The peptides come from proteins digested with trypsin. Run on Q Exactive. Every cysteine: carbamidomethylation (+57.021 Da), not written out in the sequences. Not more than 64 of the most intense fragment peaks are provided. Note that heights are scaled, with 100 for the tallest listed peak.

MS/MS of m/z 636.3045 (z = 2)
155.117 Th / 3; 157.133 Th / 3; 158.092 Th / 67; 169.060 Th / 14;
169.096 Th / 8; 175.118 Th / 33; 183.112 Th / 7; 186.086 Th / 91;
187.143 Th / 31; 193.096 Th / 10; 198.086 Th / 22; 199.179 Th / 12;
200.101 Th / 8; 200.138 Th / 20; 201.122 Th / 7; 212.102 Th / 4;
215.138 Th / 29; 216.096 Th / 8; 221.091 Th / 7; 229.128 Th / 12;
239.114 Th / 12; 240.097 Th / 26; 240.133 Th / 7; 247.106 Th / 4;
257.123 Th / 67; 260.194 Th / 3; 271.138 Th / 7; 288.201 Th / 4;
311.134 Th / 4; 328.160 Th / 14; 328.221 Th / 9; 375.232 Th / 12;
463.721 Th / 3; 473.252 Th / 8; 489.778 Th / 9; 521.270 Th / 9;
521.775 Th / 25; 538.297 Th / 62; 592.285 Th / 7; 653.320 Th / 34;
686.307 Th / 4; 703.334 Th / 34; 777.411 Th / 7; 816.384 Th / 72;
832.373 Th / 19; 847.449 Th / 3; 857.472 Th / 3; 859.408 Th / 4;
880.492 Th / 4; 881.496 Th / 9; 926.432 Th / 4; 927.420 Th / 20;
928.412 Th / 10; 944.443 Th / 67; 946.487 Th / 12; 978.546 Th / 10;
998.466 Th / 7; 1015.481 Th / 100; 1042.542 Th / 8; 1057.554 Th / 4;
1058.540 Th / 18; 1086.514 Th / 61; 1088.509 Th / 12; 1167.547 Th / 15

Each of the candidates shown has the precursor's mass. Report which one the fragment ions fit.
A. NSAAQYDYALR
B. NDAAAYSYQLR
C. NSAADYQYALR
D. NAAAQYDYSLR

Option D: NAAAQYDYSLR.

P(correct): 99%
Assignments: 158.092 [a2]; 169.060 [b2-17]; 175.118 [y1]; 183.112 [int. SL-18]; 186.086 [b2]; 200.101 [int. AQ]; 201.122 [int. SL]; 229.128 [a3]; 239.114 [b3-18]; 240.097 [b3-17]; 257.123 [b3]; 271.138 [int. AAQ]; 288.201 [y2]; 311.134 [b4-17]; 328.160 [b4]; 375.232 [y3]; 463.721 [y7-18^2]; 521.270 [y4-17]; 538.297 [y4]; 653.320 [y5]; 816.384 [y6]; 926.432 [y7-18]; 927.420 [y7-17]; 944.443 [y7]; 1015.481 [y8]; 1086.514 [y9]